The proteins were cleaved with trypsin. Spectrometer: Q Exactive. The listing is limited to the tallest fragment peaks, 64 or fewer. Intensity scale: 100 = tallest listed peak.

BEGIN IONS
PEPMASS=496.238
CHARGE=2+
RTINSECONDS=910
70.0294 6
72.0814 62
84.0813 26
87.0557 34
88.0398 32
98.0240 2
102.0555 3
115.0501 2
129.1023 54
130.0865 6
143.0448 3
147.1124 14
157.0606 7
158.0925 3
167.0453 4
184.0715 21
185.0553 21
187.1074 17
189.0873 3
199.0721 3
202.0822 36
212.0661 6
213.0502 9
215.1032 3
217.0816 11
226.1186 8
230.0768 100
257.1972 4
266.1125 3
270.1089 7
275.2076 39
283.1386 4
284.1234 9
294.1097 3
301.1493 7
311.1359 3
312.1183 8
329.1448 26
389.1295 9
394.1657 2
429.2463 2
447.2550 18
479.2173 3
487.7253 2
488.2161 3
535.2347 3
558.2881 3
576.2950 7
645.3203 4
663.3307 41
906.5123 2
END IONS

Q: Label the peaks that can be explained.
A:
y1 +K 147.1124
y2 +K 275.2076
y4 +GD 447.2550
y5 +E 576.2950
y6 +S 663.3307
b2 +ND 230.0768
b3 +V 329.1448
y1-H2O 129.1023
y1-NH3 130.0865
y2-H2O 257.1972
y4-H2O 429.2463
y5-H2O 558.2881
y6-H2O 645.3203
b2-H2O 212.0661
b2-NH3 213.0502
b3-H2O 311.1359
b3-NH3 312.1183
a1 87.0557
a2 202.0822
a3 301.1493
p-NH3 2+ 487.7253
VS internal 187.1074
SE-CO internal 189.0873
SE-H2O internal 199.0721
DV internal 215.1032
SE internal 217.0816
SEGD internal 389.1295
V immonium 72.0814
K-NH3 immonium 84.0813
D immonium 88.0398
E immonium 102.0555

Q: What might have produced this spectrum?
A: NDVSEGDKK (confidence 99%)